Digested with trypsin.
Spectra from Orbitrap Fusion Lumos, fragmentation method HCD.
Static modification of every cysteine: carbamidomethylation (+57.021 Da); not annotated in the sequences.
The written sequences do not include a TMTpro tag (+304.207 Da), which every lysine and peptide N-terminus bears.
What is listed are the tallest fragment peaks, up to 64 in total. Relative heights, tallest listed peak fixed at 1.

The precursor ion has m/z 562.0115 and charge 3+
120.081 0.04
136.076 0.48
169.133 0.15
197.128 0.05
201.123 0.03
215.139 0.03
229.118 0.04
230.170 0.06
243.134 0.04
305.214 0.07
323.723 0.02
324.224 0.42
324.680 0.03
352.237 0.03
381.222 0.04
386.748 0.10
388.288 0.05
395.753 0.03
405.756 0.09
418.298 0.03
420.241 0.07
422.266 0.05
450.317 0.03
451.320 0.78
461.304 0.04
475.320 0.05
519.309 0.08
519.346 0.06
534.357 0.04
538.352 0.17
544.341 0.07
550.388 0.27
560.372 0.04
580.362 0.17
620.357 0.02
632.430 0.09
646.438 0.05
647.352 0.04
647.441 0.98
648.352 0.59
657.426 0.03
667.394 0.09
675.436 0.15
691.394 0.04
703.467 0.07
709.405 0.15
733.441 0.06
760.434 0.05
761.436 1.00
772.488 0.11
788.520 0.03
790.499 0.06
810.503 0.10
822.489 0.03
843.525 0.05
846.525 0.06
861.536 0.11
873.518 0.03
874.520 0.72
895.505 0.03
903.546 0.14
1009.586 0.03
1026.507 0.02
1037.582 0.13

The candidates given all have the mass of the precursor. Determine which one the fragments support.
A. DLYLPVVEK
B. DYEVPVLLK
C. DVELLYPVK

Which one? C, DVELLYPVK. Matching the b and y ions to the spectrum gives 3 for A, 2 for B and 12 for C.

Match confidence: 0.99
Explained peaks: {"imm. Y": 136.076, "int. PV-CO": 169.133, "int. PV": 197.128, "int. VE-CO": 201.123, "int. EL-CO": 215.139, "int. VE": 229.118, "int. EL": 243.134, "tag ion": 305.214, "y3^2+": 324.224, "y4^2+": 405.756, "b1": 420.241, "y8^3+": 422.266, "y1": 451.320, "b2": 519.309, "y2": 550.388, "a3": 620.357, "y3": 647.441, "b3": 648.352, "a4": 733.441, "b4": 761.436, "y4": 810.503, "a5": 846.525, "b5": 874.520, "a6": 1009.586, "b6": 1037.582}